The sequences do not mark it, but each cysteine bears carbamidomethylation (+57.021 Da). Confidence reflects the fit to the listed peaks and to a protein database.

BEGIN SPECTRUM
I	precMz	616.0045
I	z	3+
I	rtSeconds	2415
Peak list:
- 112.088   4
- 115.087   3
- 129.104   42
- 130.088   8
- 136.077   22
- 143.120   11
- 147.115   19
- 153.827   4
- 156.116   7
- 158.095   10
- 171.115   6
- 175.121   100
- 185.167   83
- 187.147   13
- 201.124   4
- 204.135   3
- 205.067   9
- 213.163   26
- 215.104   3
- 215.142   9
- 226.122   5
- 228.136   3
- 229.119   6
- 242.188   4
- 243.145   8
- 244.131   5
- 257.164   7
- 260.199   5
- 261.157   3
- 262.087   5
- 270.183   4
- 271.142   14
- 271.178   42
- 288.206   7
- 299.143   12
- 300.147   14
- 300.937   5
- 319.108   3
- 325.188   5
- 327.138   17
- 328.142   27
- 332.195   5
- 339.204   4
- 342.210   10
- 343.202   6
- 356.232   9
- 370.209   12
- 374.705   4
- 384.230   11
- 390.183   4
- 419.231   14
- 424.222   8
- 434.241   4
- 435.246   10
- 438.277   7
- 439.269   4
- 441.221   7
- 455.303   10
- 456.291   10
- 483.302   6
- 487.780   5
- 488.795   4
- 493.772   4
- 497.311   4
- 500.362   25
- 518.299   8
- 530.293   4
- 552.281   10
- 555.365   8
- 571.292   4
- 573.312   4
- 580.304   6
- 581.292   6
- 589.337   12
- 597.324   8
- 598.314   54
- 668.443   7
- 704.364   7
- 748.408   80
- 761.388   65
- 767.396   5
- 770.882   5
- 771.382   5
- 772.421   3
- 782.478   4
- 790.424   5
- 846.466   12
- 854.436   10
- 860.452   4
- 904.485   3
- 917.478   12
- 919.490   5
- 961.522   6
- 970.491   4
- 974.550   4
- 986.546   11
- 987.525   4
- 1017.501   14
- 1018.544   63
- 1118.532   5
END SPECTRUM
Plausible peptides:
1. VDKIVINM(ox)GVGDAVSNAK 98%
Modifications: oxidation on M8; Molecular formula: C78H136N22O27S; Calculated mass: 1844.9666 Da; Error: +13.6 ppm; Cleavages seen: 15 of 17; Order not shown by the fragments: V1-D2, N16-A17
Ion assignments:
147.115 y1+
332.195 y3+
419.231 y4+
518.299 y5+
589.337 y6+
704.364 y7+
761.388 y8+
860.452 y9+
917.478 y10+
215.104 b2+
343.202 b3+
456.291 b4+
555.365 b5+
668.443 b6+
782.478 b7+
986.546 b9+
493.772 b9++
129.104 y1-H2O+
130.088 y1-NH3+
201.124 y2-NH3+
325.188 b3-H2O+
438.277 b4-H2O+

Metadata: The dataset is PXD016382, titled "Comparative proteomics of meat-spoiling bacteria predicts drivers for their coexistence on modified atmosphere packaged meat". The sample: material: bacterial cells; medium: meat simulation medium; time: exponential growth phase. The digestion used trypsin. For these measurements the instrument was Q Exactive HF-X and fragmentation was done by HCD.